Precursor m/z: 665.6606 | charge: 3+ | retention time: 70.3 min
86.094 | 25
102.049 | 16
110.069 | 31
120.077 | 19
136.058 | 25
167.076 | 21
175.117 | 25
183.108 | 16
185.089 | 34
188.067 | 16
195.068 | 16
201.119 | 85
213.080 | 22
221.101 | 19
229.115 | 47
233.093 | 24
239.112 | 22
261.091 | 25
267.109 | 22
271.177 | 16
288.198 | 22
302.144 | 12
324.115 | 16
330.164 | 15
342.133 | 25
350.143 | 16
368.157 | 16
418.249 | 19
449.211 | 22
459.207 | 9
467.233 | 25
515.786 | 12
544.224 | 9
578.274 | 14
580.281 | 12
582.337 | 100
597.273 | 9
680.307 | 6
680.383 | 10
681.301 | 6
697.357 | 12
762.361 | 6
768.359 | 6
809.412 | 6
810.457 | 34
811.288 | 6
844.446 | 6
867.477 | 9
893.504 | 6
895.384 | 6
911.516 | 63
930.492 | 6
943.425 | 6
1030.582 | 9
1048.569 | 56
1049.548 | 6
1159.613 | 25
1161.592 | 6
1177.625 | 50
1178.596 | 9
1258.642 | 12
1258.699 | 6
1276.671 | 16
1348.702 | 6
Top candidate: VEMEETVEHTLDFFLR - almost certain, 99%
Chemical formula: C89H135N21O29S
Calculated mass: 1993.9455 Da
Intensity explained: 67%
Precursor neutral mass: 1993.960 Da
Order not fixed by the main ion series: V1-E2, M3-T6
Fragment assignments: L/I immonium 86.094; H immonium 110.069; y1 175.117; a2 201.119; internal HT-H2O 221.101; b2 229.115; internal EM-CO 233.093; internal HT 239.112; internal EM 261.091; internal EH 267.109; y2-NH3 271.177; y2 288.198; internal ETV 330.164; internal EHT-H2O 350.143; internal EHT 368.157; y3-NH3 418.249; internal EETV 459.207; y8-H2O²⁺ 515.786; y9-H2O²⁺ 580.281; y4 582.337; y11-H2O²⁺ 680.383; y5 697.357; y13-H2O²⁺ 809.412; y6 810.457; y7-H2O 893.504; y7 911.516; y8-H2O 1030.582; y8 1048.569; y9-H2O 1159.613; y9 1177.625; y10-H2O 1258.642; y10 1276.671

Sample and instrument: Phosphoproteomic-style LC-MS/MS runs of what is probably Klebsiella pneumoniae, with peptides enriched by hydroxy acid-modified metal oxide chromatography (HAMMOC). Runs include enriched samples, a precipitate fraction and a magA-labelled sample set, each in duplicate. Digestion of the proteins employed trypsin.